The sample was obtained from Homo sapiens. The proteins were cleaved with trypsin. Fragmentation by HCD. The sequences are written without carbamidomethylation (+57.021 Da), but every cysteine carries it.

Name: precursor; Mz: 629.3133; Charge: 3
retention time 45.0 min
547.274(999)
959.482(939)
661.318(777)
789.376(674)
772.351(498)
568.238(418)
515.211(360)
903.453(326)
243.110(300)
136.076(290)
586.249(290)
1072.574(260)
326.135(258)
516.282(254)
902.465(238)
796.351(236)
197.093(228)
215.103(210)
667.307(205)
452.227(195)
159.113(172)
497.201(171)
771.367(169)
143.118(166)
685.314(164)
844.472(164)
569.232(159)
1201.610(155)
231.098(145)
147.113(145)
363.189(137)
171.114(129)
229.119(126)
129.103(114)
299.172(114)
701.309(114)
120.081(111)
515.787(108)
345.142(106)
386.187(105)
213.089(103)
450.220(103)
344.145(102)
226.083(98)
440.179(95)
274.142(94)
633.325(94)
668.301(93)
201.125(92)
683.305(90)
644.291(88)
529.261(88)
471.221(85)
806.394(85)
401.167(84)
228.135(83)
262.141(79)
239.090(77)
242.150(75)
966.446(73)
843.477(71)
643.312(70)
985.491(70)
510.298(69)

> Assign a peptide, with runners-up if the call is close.
(ac)-ATENGAVELGIQNPSTDK
How sure: confident

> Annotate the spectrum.
y1-H2O+: 129.103
int AV-CO: 143.118
y1+: 147.113
int AV: 171.114
b2-H2O+: 197.093
int VE-CO: 201.125
int TE-H2O: 213.089
b2+: 215.103
int GAV: 228.135
int VE: 229.119
int TE: 231.098
int IQ: 242.150
int QN: 243.110
y2+: 262.141
y5++: 274.142
int GIQ: 299.172
b3-H2O+: 326.135
b3+: 344.145
int TEN: 345.142
y3+: 363.189
y7-H2O++: 386.187
int PSTD: 401.167
b4-H2O+: 440.179
y4+: 450.220
b5-H2O+: 497.201
b5+: 515.211
y5-H2O+: 529.261
y5+: 547.274
b6-H2O+: 568.238
b6+: 586.249
y6-H2O+: 643.312
y6-NH3+: 644.291
y6+: 661.318
b7-H2O+: 667.307
b7+: 685.314
y7-H2O+: 771.367
y7-NH3+: 772.351
y7+: 789.376
b8-H2O+: 796.351
y8+: 902.465
y9+: 959.482
y10+: 1072.574
y11+: 1201.610

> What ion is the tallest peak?
m/z 547.274, ion y5+, the last 5 residues (PSTDK), charge 1+.

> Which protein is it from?
Myosin light chain kinase 2, skeletal/cardiac muscle (MYLK2, Q9H1R3), residues 2 to 19.

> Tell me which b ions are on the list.
b2, b3, b5, b6 and b7.

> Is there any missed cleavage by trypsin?
There are none.